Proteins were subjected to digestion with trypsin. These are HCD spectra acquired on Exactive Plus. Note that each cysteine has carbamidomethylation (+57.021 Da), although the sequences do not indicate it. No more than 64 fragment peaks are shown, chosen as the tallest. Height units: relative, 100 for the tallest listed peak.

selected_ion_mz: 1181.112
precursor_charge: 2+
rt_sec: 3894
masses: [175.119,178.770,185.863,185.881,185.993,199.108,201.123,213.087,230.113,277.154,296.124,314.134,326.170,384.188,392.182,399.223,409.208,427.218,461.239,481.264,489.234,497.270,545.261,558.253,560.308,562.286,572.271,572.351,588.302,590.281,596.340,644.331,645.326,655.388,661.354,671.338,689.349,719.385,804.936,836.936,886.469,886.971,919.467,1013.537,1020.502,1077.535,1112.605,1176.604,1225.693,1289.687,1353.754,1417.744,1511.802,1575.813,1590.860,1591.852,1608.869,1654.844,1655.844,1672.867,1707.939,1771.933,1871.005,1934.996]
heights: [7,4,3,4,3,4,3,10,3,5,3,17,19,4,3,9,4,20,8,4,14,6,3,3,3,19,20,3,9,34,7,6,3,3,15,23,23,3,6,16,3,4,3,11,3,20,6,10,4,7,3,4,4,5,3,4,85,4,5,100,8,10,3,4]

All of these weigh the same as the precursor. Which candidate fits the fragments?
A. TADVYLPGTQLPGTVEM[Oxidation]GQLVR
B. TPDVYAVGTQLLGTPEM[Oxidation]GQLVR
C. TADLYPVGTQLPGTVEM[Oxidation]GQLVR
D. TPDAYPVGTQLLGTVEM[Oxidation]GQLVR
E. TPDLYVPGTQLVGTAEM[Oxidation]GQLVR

(E)

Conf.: high
Fragment matches: 1672.867 y16+, 1608.869 y16-CH4SO+, 590.281 b5+, 671.338 b6-H2O+, 689.349 b6+, 427.218 b4+, 572.271 b5-H2O+, 1077.535 y10+, 562.286 a5+, 326.170 int. PDL, 314.134 b3+, 836.936 y16++, 661.354 a6+, 489.234 int. PDLY, 1013.537 y10-CH4SO+, 213.087 int. PD, 1176.604 y11+, 1771.933 y17+, 588.302 int. PDLYV, 399.223 a4+, 1707.939 y17-CH4SO+, 175.119 y1+, 1289.687 y12+, 596.340 int. PGTQLV, 804.936 y16-CH4SO++, 497.270 int. PGTQL, 1112.605 y11-CH4SO+, 1575.813 y15+, 277.154 int. LY, 1655.844 y16-NH3+, 1225.693 y12-CH4SO+, 384.188 int. PGTQ, 1934.996 y18+, 1654.844 y16-H2O+, 886.971 y17++ isotope, 409.208 b4-H2O+, 1417.744 y13+, 199.108 b2+, 296.124 b3-H2O+, 392.182 int. DLY, 919.467 y8+, 655.388 y6-CH4SO+, 719.385 y6+, 886.469 y17++, 1871.005 y18-CH4SO+, 230.113 int. TQ, 572.351 y5+, 1353.754 y13-CH4SO+